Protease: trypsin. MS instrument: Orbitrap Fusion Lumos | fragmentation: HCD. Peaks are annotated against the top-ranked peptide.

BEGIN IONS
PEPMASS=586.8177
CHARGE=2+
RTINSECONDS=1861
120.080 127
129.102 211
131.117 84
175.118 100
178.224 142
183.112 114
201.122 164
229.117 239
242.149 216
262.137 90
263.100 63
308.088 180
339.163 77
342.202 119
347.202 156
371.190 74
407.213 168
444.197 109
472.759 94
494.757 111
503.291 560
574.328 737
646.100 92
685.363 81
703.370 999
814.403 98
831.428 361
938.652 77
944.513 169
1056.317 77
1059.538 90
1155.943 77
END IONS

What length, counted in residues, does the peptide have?
Residues: 11.

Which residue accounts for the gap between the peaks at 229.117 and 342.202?
The spacing of 113.085 matches leucine or isoleucine (L/I), whose residue mass is 113.084.

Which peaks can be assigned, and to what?
703.370 -> y7, 574.328 -> y6, 503.291 -> y5, 831.428 -> y8, 229.117 -> b2, 242.149 -> int LQ, 944.513 -> y9, 407.213 -> y8-18^2, 201.122 -> a2, 347.202 -> y3, 342.202 -> b3, 175.118 -> y1, 814.403 -> y8-17, 472.759 -> y9^2, 1059.538 -> y10, 685.363 -> y7-18, 371.190 -> int LQE

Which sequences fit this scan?
LDLQEAGVTAR, very high

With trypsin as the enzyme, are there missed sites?
No missed sites.

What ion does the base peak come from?
The signal at m/z 703.370 is annotated y7: the last 7 residues (EAGVTAR), charge 1+.